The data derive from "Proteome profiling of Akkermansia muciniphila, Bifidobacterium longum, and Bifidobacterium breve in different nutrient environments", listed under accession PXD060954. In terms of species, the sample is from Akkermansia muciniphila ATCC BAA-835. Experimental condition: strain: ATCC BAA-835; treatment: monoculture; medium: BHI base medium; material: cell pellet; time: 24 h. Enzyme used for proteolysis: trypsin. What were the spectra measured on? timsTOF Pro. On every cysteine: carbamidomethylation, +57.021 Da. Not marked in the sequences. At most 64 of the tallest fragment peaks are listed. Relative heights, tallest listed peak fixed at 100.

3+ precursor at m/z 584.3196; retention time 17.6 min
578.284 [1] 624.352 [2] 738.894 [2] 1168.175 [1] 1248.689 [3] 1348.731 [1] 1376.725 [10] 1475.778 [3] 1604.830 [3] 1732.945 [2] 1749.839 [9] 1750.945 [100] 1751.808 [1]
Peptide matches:
* RRPYSVILFDEVEK (confidence 0.90)
Mods: none | Elemental formula: C80H127N21O23 | Monoisotopic mass: 1749.9414 Da | Error: -2.5 ppm | Bonds covered: 4 of 13 | Protein: ATPase AAA-2 domain protein (Amuc_0059, B2ULB6) | Species: Akkermansia muciniphila | Measured neutral mass: 1749.937 Da | Residues the ladder does not order: R1-D10
Assignments:
b10 2+ 624.352
a11 1348.731
b11 1376.725
b12 1475.778
b13 1604.830
p 1750.945